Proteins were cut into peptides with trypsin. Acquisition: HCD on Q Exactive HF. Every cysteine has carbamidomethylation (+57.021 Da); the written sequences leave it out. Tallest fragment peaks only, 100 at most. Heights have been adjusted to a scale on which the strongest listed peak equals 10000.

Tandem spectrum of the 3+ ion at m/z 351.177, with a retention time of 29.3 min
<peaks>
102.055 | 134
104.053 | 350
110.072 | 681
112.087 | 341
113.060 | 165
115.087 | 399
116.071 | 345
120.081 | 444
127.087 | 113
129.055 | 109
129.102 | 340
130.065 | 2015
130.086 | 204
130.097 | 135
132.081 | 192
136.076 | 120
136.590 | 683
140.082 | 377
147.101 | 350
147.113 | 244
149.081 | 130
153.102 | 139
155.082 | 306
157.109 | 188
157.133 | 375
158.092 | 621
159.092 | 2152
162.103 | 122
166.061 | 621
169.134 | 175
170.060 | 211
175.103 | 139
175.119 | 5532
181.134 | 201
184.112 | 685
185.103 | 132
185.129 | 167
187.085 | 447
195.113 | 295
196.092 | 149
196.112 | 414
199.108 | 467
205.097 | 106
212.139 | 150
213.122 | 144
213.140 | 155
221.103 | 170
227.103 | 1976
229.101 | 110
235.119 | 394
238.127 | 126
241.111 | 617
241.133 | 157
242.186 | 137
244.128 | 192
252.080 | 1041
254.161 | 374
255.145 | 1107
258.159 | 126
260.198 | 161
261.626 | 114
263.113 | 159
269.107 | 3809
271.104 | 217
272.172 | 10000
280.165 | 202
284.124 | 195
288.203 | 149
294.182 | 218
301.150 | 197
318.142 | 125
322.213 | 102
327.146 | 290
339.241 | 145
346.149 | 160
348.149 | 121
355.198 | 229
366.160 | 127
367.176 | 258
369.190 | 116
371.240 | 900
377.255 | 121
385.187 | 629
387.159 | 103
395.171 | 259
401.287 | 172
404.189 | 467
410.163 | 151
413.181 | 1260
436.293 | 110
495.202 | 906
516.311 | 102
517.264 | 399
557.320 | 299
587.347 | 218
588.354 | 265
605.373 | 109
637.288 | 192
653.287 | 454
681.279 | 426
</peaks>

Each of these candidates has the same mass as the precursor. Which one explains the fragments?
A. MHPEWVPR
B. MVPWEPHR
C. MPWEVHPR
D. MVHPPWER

The peptide is MHPEWVPR (A).

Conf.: 0.99
Annotated peaks: 272.172 y2 | 175.119 y1 | 269.107 b2 | 159.092 immonium W | 227.103 internal PE | 413.181 internal PEW | 255.145 y2-NH3 | 495.202 b4 | 371.240 y3 | 136.590 y2 2+ | 110.072 immonium H | 158.092 y1-NH3 | 241.111 a2 | 199.108 internal PE-CO | 653.287 a5 | 681.279 b5 | 235.119 internal HP | 254.161 y2-H2O | 104.053 immonium M | 112.087 immonium R-NH3 | 557.320 y4 | 395.171 internal PEW-H2O | 157.109 y1-H2O | 102.055 immonium E | 366.160 b3 | 348.149 b3-H2O